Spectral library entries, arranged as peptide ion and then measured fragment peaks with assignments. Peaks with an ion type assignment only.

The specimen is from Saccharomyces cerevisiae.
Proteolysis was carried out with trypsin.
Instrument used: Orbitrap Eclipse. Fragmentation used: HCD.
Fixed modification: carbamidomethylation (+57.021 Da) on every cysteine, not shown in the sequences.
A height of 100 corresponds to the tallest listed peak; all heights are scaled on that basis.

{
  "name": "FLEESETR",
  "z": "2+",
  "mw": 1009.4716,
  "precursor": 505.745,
  "peaks": [[120.081, 65, "imm F"], [158.093, 4, "y1-NH3+"], [175.120, 17, "y1+"], [215.140, 5, "int LE-CO"], [233.166, 65, "a2+"], [243.135, 6, "int LE"], [259.093, 3, "int EE"], [259.141, 4, "y2-NH3+"], [261.161, 16, "b2+"], [276.168, 16, "y2+"], [405.212, 4, "y3+"], [492.243, 22, "y4+"], [603.273, 3, "y5-H2O+"], [621.286, 32, "y5+"], [732.318, 14, "y6-H2O+"], [750.329, 100, "y6+"], [863.414, 21, "y7+"]]
}
Confidence: 99%

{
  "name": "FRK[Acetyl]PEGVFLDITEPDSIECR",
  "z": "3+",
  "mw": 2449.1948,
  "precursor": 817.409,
  "peaks": [[175.119, 5, "y1+"], [185.092, 2, "int PD-CO"], [201.123, 4, "int SI"], [203.103, 2, "int TE-CO"], [213.088, 3, "int PD"], [229.119, 3, "int LD"], [231.098, 2, "int TE"], [233.165, 5, "int FL-CO"], [261.160, 4, "int FL"], [300.120, 2, "int PDS"], [312.156, 6, "int DIT-H2O"], [330.167, 2, "int DIT"], [335.150, 8, "y2+"], [376.187, 13, "int FLD"], [428.738, 7, "b7++"], [429.693, 2, "y7-H2O++"], [433.209, 2, "int EGVF"], [438.698, 14, "y7++"], [464.193, 7, "y3+"], [474.283, 5, "b3+"], [502.272, 10, "b8++"], [558.814, 3, "b9++"], [577.277, 4, "y4+"], [616.328, 13, "b10++"], [664.309, 24, "y5+"], [700.379, 7, "b5+"], [714.390, 2, "b12-H2O++"], [714.889, 2, "b12-H2O++ isotope"], [723.393, 3, "b12++"], [757.399, 5, "b6+"], [779.336, 9, "y6+"], [828.473, 7, "a7+"], [856.468, 33, "b7+"], [858.376, 2, "y7-H2O+"], [859.363, 2, "y7-NH3+"], [876.389, 100, "y7+"], [975.541, 5, "a8+"], [987.423, 3, "y8-H2O+"], [1003.537, 21, "b8+"], [1005.431, 23, "y8+"], [1088.472, 2, "y9-H2O+"], [1088.626, 3, "a9+"], [1106.479, 41, "y9+"], [1116.622, 10, "b9+"], [1219.566, 8, "y10+"], [1231.650, 44, "b10+"], [1334.591, 11, "y11+"], [1344.736, 5, "b11+"], [1445.775, 2, "b12+"], [1447.680, 2, "y12+"], [1546.830, 2, "a13+"], [1547.839, 2, "a13+ isotope"], [1574.826, 7, "b13+"]]
}
Confidence: 98%

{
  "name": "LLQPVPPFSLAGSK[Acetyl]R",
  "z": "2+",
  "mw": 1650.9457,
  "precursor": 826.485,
  "peaks": [[169.134, 7, "int PV-CO"], [175.120, 10, "y1+"], [197.129, 7, "int PV"], [199.181, 17, "a2+"], [201.124, 3, "int SL"], [226.119, 3, "int QP"], [227.176, 11, "b2+"], [242.151, 4, "int LQ"], [272.161, 3, "int SLA"], [325.188, 11, "int QPV"], [355.235, 17, "b3+"], [438.271, 4, "int LQPV"], [452.288, 3, "b4+"], [502.782, 5, "y9++"], [551.308, 76, "y10++"], [551.357, 4, "b5+"], [560.316, 5, "y5+"], [704.393, 10, "y13-H2O++"], [760.433, 6, "y7+"], [1004.553, 12, "y9+"], [1083.595, 2, "y10-H2O+"], [1101.606, 100, "y10+"], [1297.730, 80, "y12+"]]
}
Confidence: 99%

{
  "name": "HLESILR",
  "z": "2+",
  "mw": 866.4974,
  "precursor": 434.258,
  "peaks": [[110.071, 100, "imm H"], [112.087, 3, "imm R-NH3"], [158.093, 8, "y1-NH3+"], [173.129, 6, "int SI-CO"], [175.119, 42, "y1+"], [183.113, 3, "int SI-H2O"], [201.124, 5, "int SI"], [215.140, 4, "int LE-CO"], [223.156, 48, "a2+"], [243.134, 2, "int LE"], [251.151, 29, "b2+"], [271.177, 10, "y2-NH3+"], [288.204, 3, "y2+"], [312.156, 6, "int LES-H2O"], [330.167, 7, "int LES"], [362.183, 8, "b3-H2O+"], [467.226, 4, "b4+"], [488.320, 22, "y4+"], [562.298, 3, "b5-H2O+"], [580.309, 3, "b5+"], [599.352, 7, "y5-H2O+"], [617.363, 70, "y5+"], [730.446, 71, "y6+"]]
}
Confidence: 99%